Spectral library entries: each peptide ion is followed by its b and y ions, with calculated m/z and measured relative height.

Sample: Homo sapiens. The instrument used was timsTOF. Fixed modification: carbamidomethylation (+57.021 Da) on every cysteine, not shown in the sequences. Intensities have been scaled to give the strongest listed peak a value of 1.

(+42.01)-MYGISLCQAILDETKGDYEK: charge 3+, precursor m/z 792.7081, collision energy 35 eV
337.12,0.13 [b2]
394.14,0.53 [b3]
439.22,0.14 [y3]
507.23,0.39 [b4]
542.74,0.43 [y9^2]
554.25,0.56 [y4]
594.26,0.18 [b5]
599.29,0.17 [y10^2]
611.27,0.17 [y5]
691.35,0.27 [y12^2]
707.34,0.37 [b6]
739.36,0.15 [y6]
755.38,0.38 [y13^2]
835.39,0.28 [y14^2]
840.41,0.11 [y7]
867.37,0.33 [b7]
891.93,0.22 [y15^2]
935.45,0.74 [y16^2]
969.45,0.19 [y8]
991.99,0.27 [y17^2]
995.43,0.33 [b8]
1020.50,1.00 [y18^2]
1066.47,0.12 [b9]
1084.48,0.13 [y9]
1102.03,0.25 [y19^2]
1115.51,0.31 [b19^2]
1197.56,0.11 [y10]
1310.65,0.20 [y11]

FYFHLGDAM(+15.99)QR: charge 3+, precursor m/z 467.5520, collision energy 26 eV
298.14,0.25 [b4^2]
311.14,0.71 [b2]
450.21,0.30 [y3]
472.22,0.68 [y8^2]
545.76,1.00 [y9^2]
627.29,0.44 [y10^2]
693.30,0.45 [y6]
806.38,0.51 [y7]
943.44,0.46 [y8]

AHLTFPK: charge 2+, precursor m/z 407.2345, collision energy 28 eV
244.17,1.00 [y2]
322.19,0.72 [b3]
391.23,0.63 [y3]
423.24,0.72 [b4]
492.28,0.55 [y4]
570.30,0.73 [b5]
605.37,0.69 [y5]

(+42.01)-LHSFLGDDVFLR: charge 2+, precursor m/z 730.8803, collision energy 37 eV
288.20,0.22 [y2]
293.16,0.73 [b2]
380.19,0.20 [b3]
435.27,0.29 [y3]
527.26,0.65 [b4]
534.34,0.91 [y4]
640.35,0.23 [b5]
649.37,0.28 [y5]
697.37,0.21 [b6]
764.39,0.24 [y6]
812.39,0.20 [b7]
821.42,0.45 [y7]
927.42,0.42 [b8]
934.50,1.00 [y8]
1026.49,0.16 [b9]
1081.57,0.29 [y9]
1168.60,0.64 [y10]
1173.56,0.14 [b10]
1286.64,0.12 [b11]
1305.66,0.10 [y11]

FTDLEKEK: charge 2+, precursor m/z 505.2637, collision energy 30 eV
276.16,0.56 [y2]
364.15,0.65 [b3]
404.25,1.00 [y3]
477.23,0.38 [b4]
533.29,0.29 [y4]
646.38,0.73 [y5]
761.40,0.84 [y6]
862.45,0.71 [y7]
863.41,0.30 [b7]

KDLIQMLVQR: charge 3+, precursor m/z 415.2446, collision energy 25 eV
303.18,0.79 [y2]
357.21,0.68 [b3]
365.20,1.00 [b6^2]
402.25,0.48 [y3]
470.30,0.46 [b4]
515.33,0.69 [y4]
535.31,0.27 [b9^2]
598.36,0.72 [b5]
646.37,0.51 [y5]
729.40,0.49 [b6]

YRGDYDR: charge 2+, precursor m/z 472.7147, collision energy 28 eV
320.17,0.31 [b2]
377.19,0.13 [b3]
453.21,0.15 [y3]
492.22,0.75 [b4]
568.24,0.14 [y4]
625.26,0.52 [y5]
655.28,0.26 [b5]
770.31,1.00 [b6]
781.36,0.21 [y6]

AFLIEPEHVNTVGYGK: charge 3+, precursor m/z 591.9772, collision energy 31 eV
204.13,0.25 [y2]
219.11,0.26 [b2]
332.20,0.14 [b3]
367.20,0.12 [y3]
424.22,0.26 [y4]
445.28,0.29 [b4]
487.76,0.46 [y9^2]
523.29,0.15 [y5]
552.28,0.16 [y10^2]
574.32,0.34 [b5]
600.80,1.00 [y11^2]
624.34,0.43 [y6]
665.33,0.40 [y12^2]
704.37,0.19 [b13^2]
721.87,0.51 [y13^2]
738.38,0.33 [y7]
778.41,0.66 [y14^2]
837.45,0.16 [y8]
974.51,0.31 [y9]
1103.55,0.16 [y10]
1200.60,0.42 [y11]
1329.64,0.22 [y12]
1442.73,0.26 [y13]

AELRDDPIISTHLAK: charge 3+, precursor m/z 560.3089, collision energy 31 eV
218.15,0.07 [y2]
285.17,0.04 [y5^2]
328.69,0.03 [y6^2]
331.23,0.13 [y3]
350.67,0.14 [b6^2]
385.23,0.07 [y7^2]
399.19,0.06 [b7^2]
455.74,0.04 [b8^2]
468.29,0.13 [y4]
470.27,0.01 [b4]
490.30,0.04 [y9^2]
512.28,0.01 [b9^2]
555.79,0.02 [b10^2]
569.34,0.19 [y5]
585.30,0.02 [b5]
605.33,0.02 [y11^2]
606.32,0.02 [b11^2]
656.37,0.79 [y6]
674.85,0.04 [b12^2]
683.38,0.03 [y12^2]
700.33,0.95 [b6]
731.39,0.03 [b13^2]
739.92,0.07 [y13^2]
766.91,0.05 [b14^2]
769.46,1.00 [y7]
797.38,0.41 [b7]
804.44,0.06 [y14^2]
882.54,0.03 [y8]
910.46,0.58 [b8]
979.59,0.03 [y9]
1023.55,0.03 [b9]
1094.62,0.02 [y10]
1110.58,0.01 [b10]
1209.65,0.02 [y11]
1211.63,0.02 [b11]